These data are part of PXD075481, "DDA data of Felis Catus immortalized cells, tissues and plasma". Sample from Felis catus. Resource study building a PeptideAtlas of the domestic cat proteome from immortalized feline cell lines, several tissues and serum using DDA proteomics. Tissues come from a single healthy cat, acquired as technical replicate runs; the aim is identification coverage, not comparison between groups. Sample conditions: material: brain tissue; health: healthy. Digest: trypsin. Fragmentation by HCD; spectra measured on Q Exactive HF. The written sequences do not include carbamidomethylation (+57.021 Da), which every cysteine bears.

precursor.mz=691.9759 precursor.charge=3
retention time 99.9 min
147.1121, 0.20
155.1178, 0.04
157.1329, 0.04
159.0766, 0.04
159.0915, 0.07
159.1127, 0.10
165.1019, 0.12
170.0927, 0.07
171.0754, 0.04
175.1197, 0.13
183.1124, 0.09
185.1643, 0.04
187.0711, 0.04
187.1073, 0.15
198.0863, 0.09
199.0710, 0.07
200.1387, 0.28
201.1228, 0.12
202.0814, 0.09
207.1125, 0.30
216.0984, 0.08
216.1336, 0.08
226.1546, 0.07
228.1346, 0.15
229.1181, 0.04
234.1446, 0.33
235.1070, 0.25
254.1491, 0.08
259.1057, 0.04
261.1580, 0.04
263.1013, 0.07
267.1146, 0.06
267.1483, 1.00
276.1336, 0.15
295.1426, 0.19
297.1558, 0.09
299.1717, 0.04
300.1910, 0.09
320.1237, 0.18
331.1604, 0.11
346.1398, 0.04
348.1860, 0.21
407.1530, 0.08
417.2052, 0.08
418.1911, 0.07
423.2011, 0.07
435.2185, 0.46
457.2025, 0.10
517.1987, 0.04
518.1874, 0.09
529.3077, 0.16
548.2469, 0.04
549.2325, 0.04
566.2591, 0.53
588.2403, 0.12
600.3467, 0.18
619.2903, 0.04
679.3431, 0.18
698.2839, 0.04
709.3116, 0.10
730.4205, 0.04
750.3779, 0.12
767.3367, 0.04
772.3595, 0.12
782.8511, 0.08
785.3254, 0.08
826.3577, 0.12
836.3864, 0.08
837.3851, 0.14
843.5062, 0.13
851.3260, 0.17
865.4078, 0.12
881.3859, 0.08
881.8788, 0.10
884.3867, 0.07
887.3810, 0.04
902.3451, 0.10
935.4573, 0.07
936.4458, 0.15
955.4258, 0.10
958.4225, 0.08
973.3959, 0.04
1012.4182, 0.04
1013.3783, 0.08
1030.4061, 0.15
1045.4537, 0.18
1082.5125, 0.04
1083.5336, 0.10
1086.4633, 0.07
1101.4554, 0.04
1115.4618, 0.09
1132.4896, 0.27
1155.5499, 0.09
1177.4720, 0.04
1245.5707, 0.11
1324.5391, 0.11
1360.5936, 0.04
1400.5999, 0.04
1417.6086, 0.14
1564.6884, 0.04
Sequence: FFQSFGDLSSADAIMSNSK, carrying a sodium ion in place of a proton (+21.982 Da) at an undetermined site (90%)
Protein: Globin A1 (GLNA1, M3WVZ4)
Location: 42-60
Organism: Felis catus
Measured neutral mass: 2072.906 Da
Ions assigned: 147.11: y1; 159.08: int SA; 183.11: int LS-H2O; 198.09: int QS-H2O; 201.12: int LS; 202.08: int SN; 207.11: int SF-CO; 216.10: int QS; 216.13: y2-H2O; 229.12: int DL; 234.14: y2; 235.11: int SF; 267.15: a2; 276.13: int FQ; 295.14: b2; 320.12: int FGD; 331.16: y3-NH3; 348.19: y3; 407.15: int SFGD; 417.21: y4-H2O; 418.19: y4-NH3; 423.20: b3; 435.22: y4; 548.25: y5-H2O; 549.23: y5-NH3; 566.26: y5; 679.34: y6; 709.31: y14^2; 750.38: y7; 782.85: y15^2; 826.36: y16^2; 881.39: y17-H2O^2; 881.88: y17-NH3^2; 887.38: y8; 958.42: y9; 1045.45: y10; 1115.46: y11-NH3; 1132.49: y11; 1245.57: y12; 1324.54: b12; 1360.59: y13; 1400.60: y14-NH3; 1417.61: y14; 1564.69: y15